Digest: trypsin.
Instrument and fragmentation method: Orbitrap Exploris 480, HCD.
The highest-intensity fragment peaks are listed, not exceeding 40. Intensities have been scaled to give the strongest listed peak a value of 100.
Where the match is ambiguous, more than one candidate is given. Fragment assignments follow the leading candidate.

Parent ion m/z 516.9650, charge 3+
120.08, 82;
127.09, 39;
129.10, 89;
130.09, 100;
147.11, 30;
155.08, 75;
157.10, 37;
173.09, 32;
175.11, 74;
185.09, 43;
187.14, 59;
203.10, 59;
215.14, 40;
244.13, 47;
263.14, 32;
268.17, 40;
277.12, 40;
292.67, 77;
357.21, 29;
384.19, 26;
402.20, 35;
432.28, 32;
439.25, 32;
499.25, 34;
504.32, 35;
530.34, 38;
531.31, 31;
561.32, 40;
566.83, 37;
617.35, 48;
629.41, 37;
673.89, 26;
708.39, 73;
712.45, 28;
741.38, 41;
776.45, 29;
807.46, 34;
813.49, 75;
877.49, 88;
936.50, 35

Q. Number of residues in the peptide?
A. It has 14 residues.

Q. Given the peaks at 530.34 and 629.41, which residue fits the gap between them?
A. They sit 99.07 apart, and that matches valine (V) (residue mass 99.07).

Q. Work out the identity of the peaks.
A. 175.11 -> a2, 185.09 -> b2-H2O, 203.10 -> b2, 244.13 -> int TAA, 357.21 -> int LTAA, 439.25 -> y7++, 530.34 -> y4, 531.31 -> y9++, 566.83 -> y10++, 617.35 -> y11++, 629.41 -> y5, 673.89 -> y12++, 712.45 -> y6-CH4SO, 776.45 -> y6, 813.49 -> y7-CH4SO, 877.49 -> y7

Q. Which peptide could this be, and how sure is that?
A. TTLTAAITM[Oxidation]VLNKR
Chance of being right: 99%
Likely co-fragmented peptide: TGKDPIEVFETALK, charge 3, m/z 516.62; its peaks: 147.11 -> y1, 402.20 -> b4, 432.28 -> y4, 499.25 -> b5, 561.32 -> y5, 708.39 -> y6, 741.38 -> b7, 807.46 -> y7, 936.50 -> y8